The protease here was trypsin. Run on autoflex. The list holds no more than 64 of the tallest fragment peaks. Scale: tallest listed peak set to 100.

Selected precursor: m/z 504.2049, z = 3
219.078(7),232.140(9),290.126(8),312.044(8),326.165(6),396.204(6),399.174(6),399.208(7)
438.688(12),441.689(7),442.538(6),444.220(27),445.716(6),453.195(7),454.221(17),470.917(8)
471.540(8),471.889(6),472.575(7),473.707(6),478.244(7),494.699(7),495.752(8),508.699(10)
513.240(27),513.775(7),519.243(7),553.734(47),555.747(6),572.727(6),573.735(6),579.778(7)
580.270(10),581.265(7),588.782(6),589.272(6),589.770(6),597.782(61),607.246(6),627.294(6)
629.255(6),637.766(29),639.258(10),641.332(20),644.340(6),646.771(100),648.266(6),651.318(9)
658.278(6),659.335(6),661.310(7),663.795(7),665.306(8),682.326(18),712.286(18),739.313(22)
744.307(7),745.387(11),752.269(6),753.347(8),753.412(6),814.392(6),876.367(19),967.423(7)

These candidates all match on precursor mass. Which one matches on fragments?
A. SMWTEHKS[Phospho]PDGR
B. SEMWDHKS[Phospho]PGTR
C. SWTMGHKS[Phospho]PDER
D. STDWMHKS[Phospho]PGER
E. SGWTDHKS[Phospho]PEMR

Pick A, SMWTEHKS[Phospho]PDGR. Matching the b and y ions to the spectrum gives 9 for A, 1 for B, 1 for C, 1 for D and 1 for E.

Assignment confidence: 0.99
Fragment assignments:
232.140 y2
444.220 y4
739.313 y6
876.367 y7
438.688 y7^2
553.734 y9^2
646.771 y10^2
712.286 y11^2
219.078 b2
513.240 y5-H3PO4
641.332 y6-H3PO4
454.221 y8-H3PO4^2
494.699 y8-NH3^2
597.782 y10-H3PO4^2
637.766 y10-H2O^2